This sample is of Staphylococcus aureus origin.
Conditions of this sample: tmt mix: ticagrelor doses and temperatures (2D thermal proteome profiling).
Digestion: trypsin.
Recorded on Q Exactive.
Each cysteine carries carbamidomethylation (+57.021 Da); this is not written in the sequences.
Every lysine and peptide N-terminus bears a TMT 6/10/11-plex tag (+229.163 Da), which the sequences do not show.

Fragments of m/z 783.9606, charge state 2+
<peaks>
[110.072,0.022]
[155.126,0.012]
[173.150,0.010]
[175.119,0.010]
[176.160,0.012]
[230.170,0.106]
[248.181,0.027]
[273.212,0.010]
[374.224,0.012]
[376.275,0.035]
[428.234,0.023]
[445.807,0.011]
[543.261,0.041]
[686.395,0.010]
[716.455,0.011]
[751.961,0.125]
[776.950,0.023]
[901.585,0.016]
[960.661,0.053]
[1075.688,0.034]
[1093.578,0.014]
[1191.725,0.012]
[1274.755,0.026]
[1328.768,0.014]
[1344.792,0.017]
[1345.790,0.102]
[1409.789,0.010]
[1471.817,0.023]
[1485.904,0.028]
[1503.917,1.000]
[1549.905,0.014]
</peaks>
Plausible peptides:
#1 M[Oxidation]DDLNKK	90%
Modified residues: oxidation on M1
Monoisotopic mass: 1565.9056 Da
Cleavages seen: 3 of 6
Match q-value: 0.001
Peak labels:
| m/z | ion |
|---|---|
| 376.28 | y(1) +K |
| 960.66 | y(4) +LNK |
| 1075.69 | y(5) +D |
| 428.23 | b(2)-CH4SO |
| 543.26 | b(3)-CH4SO |
| 751.96 | precursor-CH4SO(2+) |
| 230.17 | whole tag |